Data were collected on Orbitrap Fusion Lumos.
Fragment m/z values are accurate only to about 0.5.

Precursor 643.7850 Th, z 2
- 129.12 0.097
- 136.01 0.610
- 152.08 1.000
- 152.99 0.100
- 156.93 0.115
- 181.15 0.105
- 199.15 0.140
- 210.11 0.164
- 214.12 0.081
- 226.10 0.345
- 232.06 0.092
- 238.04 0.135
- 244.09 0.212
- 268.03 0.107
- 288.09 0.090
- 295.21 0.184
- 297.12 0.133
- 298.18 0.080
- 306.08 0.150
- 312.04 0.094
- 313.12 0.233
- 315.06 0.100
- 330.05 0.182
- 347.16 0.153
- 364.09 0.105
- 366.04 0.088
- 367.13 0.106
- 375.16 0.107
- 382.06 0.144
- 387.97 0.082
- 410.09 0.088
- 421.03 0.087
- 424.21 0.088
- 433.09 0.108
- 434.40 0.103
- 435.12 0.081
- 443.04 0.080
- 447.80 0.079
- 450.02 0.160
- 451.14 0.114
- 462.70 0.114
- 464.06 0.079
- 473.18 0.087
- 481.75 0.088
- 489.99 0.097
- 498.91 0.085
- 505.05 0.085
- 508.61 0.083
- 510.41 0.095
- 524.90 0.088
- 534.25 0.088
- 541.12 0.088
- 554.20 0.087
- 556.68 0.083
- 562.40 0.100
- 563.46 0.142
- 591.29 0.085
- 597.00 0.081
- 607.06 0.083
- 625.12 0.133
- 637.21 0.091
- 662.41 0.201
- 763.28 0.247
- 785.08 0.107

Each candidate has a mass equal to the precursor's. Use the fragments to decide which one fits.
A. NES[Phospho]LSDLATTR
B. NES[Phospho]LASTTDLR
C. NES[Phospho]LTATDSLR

Chosen: C (NES[Phospho]LTATDSLR).

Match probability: 95%
Matched peaks: 226.10 b2-H2O, 763.28 y7, 313.12 b3-H3PO4, 244.09 b2, 662.41 y6, 625.12 b5, 375.16 y3, 288.09 y2, 473.18 y4-NH3 or y9-H3PO4++, 591.29 y5, 607.06 b5-H2O